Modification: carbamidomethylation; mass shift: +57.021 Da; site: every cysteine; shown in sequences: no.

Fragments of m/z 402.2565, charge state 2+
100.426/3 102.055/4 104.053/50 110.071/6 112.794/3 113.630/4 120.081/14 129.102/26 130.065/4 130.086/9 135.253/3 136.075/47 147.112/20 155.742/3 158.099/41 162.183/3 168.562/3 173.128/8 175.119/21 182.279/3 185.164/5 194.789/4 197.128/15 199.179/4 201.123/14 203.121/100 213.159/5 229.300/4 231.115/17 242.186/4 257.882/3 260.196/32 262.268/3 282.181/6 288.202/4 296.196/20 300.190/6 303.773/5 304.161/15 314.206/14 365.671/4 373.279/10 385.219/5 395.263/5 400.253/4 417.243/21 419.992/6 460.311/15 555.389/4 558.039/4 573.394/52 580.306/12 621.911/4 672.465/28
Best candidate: MVLSILK
Match confidence: uncertain, 50%
Alternative assignments: MVISLLK [uncertain, 50%]
Labelled peaks under the best match: 147.112 [y1]; 260.196 [y2]; 373.279 [y3]; 460.311 [y4]; 573.394 [y5]; 672.465 [y6]; 231.115 [b2]; 129.102 [y1-H2O]; 130.086 [y1-NH3]; 242.186 [y2-H2O]; 555.389 [y5-H2O]; 203.121 [a2]; 173.128 [internal LS-CO]; 185.164 [internal VL-CO]; 201.123 [internal LS]; 213.159 [internal VL]; 282.181 [internal VLS-H2O]; 296.196 [internal LSI-H2O]; 300.190 [internal VLS]; 314.206 [internal LSI]; 104.053 [imm. M]

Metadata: This sample is of Actinia fragacea origin. The sample: material: nematocysts; extract: SDT buffer protein extract, trypsin digest. enzyme=trypsin. The experiment used Q Exactive HF as its mass spectrometer.